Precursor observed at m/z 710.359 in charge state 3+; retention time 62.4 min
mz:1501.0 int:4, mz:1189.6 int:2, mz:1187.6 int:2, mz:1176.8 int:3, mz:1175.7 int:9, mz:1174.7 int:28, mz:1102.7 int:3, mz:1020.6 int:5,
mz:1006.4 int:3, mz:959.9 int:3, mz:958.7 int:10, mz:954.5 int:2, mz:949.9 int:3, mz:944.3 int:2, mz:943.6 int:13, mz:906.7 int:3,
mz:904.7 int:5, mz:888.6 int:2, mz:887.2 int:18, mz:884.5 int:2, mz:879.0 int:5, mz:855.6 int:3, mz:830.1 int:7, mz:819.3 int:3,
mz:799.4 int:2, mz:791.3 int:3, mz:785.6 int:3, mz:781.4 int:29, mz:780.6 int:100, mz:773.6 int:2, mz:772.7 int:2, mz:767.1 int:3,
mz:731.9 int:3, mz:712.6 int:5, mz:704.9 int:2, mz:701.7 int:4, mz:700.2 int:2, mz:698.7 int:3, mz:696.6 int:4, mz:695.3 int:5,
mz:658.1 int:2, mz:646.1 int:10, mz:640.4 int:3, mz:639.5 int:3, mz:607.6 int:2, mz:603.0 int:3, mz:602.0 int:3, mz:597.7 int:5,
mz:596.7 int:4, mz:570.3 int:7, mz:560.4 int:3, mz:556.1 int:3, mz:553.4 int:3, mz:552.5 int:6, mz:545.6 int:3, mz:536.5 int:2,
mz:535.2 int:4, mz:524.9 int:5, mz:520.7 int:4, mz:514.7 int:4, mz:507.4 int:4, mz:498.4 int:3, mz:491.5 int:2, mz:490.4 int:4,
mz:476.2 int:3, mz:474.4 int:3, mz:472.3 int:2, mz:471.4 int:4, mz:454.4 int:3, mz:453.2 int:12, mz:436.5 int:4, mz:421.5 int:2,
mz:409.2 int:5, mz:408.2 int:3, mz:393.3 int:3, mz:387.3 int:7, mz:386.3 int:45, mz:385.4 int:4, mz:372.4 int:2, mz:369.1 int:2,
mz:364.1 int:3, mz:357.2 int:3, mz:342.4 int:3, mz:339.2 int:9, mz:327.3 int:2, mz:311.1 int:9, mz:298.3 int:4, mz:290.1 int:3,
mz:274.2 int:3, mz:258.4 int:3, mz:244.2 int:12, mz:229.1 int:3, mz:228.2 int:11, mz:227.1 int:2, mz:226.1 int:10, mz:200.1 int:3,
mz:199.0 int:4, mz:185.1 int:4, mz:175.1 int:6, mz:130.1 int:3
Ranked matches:
  ENLNVPATVERIEYDPNR, very strong, 99%
Mods: none | Formula: C91H145N27O32 | Monoisotopic mass: 2128.0549 Da | Explained intensity: 44% | Backbone bonds with an ion: 9 of 17 | Protein's organism: Methylorubrum extorquens | Observed mass: 2128.055 Da | Residues whose order the peaks leave open: E1-N2, V9-D15, P16-N17
Annotated peaks: y1 (175.1) | b2-18 (226.1) | b2 (244.2) | b3-18 (339.2) | b3 (357.2) | y3 (386.3) | y3 isotope (387.3) | b4-18 (453.2) | b4 (471.4) | b5 (570.3) | y10^2 (646.1) | y11^2 (696.6) | y12^2 (731.9) | y13^2 (780.6) | y14^2 (830.1) | y15^2 (887.2) | y16^2 (943.6)

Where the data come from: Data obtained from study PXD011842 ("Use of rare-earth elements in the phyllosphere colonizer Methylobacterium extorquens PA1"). Species: Methylorubrum extorquens PA1. Peptides were generated by digestion with trypsin. Fragmentation was carried out by HCD, with Orbitrap Fusion as the instrument. Expect fragment mass errors of up to 0.5 m/z.